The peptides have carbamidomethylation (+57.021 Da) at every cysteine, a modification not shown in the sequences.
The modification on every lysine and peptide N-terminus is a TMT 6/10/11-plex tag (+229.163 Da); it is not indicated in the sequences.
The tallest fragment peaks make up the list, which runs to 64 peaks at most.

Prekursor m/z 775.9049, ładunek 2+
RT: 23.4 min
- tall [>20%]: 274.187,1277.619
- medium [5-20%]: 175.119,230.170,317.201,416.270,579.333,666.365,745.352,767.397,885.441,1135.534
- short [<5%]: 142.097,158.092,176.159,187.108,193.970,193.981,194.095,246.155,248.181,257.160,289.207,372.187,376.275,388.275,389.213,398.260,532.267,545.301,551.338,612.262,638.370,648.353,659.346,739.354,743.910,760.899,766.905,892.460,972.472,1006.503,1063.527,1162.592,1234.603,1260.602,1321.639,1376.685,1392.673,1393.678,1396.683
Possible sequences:
1) SVYSPENGVDVR 99%
Modified residues: only the fixed ones
Chemical formula: C64[13C]4H108N17[15N]O23
Monoisotopic mass: 1549.7939 Da
Mass error: +0.9 ppm
Intensity explained: 82%
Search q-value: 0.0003
Protein: Alkyl hydroperoxide reductase C (DQK91_16965, A0A6P1ZCI2)
Species: Oceanidesulfovibrio marinus
Measured neutral mass: 1549.795 Da
Specificity: one end was not made by the enzyme
Stretches of unproven order: P5-E6
Identified fragments:
175.119,y(1)
274.187,y(2)
389.213,y(3)
545.301,y(5)
659.346,y(6)
885.441,y(8)
972.472,y(9)
1135.534,y(10)
1234.603,y(11)
317.201,b(1)
416.270,b(2)
579.333,b(3)
666.365,b(4)
892.460,b(6)
1006.503,b(7)
1063.527,b(8)
1162.592,b(9)
1277.619,b(10)
1376.685,b(11)
158.092,y(1)-NH3
257.160,y(2)-NH3
372.187,y(3)-NH3
398.260,b(2)-H2O
648.353,b(4)-H2O
1260.602,b(10)-NH3
289.207,a(1)
388.275,a(2)
551.338,a(3)
638.370,a(4)
612.262,internal PENGVD
230.170,whole tag

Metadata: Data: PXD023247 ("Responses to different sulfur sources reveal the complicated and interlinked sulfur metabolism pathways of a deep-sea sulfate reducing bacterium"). Organism: Oceanidesulfovibrio marinus. Conditions of this sample: run type: fraction series; strain: CS1; material: cells. The digestion used trypsin. Instrument: Q Exactive Plus (fragmentation by HCD).